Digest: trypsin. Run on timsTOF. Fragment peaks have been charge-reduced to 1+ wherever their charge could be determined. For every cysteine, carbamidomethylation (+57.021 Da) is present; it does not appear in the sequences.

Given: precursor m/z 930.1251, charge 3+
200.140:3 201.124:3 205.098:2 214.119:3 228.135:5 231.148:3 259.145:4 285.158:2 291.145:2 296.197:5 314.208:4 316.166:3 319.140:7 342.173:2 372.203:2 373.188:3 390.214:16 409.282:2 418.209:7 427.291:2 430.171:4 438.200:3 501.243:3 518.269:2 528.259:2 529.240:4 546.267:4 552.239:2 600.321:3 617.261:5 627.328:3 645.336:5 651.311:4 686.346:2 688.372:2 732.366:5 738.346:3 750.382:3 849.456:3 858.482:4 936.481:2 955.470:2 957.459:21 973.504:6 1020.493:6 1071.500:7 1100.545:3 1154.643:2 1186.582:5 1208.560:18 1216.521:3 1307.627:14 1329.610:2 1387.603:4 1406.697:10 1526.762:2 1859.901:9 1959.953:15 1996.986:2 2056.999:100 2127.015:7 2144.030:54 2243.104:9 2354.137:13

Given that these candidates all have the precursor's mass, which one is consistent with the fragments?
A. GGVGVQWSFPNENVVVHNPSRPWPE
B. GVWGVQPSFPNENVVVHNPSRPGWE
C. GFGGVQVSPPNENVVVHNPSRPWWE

Answer: C

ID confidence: confident
Ion assignments: [(957.459, "y7"), (1071.500, "y8"), (1208.560, "y9"), (1307.627, "y10"), (1406.697, "y11"), (1959.953, "y16"), (2056.999, "y17"), (2144.030, "y18"), (2243.104, "y19"), (205.098, "b2"), (319.140, "b4"), (418.209, "b5"), (546.267, "b6"), (645.336, "b7"), (732.366, "b8"), (1020.493, "y17-NH3++"), (2127.015, "y18-NH3"), (2354.137, "y20-NH3"), (528.259, "b6-H2O"), (529.240, "b6-NH3"), (627.328, "b7-H2O"), (291.145, "a4"), (390.214, "a5"), (518.269, "a6"), (200.140, "VQ-CO internal"), (214.119, "NV internal"), (228.135, "VQ internal"), (285.158, "GVQ internal"), (438.200, "PPNE internal"), (552.239, "PPNEN internal"), (651.311, "PPNENV internal")]